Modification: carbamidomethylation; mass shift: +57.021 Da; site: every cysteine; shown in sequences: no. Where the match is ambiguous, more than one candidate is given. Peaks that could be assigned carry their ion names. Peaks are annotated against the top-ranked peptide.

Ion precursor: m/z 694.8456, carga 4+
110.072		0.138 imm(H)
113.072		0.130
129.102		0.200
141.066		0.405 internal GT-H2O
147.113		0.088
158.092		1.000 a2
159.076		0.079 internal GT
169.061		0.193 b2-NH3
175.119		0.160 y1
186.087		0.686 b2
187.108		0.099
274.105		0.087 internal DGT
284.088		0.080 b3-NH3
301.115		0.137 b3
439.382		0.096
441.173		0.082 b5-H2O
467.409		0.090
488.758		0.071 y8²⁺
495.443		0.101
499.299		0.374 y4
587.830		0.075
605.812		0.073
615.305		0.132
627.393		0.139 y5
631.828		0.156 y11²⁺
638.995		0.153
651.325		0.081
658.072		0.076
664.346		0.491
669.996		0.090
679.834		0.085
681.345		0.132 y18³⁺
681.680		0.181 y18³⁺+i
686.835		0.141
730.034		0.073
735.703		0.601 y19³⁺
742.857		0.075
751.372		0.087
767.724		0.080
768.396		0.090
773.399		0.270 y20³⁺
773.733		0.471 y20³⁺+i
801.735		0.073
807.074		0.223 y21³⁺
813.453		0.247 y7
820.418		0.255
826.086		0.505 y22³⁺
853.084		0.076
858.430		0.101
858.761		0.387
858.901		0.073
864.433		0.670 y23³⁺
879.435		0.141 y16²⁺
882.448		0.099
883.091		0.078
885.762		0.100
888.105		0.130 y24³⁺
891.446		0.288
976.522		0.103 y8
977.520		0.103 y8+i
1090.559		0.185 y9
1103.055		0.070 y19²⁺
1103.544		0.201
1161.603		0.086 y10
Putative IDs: {"NADGTIYQRPFGGHTANYGEKPVQR": "99%"}
Calculated mass: 2775.3477 Da
Precursor mass error: +2.0 ppm
Intensity explained: 65%
Backbone bonds with an ion: 16 of 24
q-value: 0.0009
Organism: Burkholderia thailandensis
Observed mass: 2775.353 Da

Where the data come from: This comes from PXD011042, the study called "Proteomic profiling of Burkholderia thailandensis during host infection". Species listed for the study: Homo sapiens and Burkholderia thailandensis. Click reaction with biotin-alkyne and streptavidin enrichment; short SDS-PAGE lane cut into 10 bands, in-gel trypsin digestion; nanoLC C18 coupled to Q Exactive, data-dependent top-15, label-free spectral counting. Sample details: extract: total lysate (input); fraction: gel band 9. The peptides result from digestion with trypsin. Instrument | Q Exactive.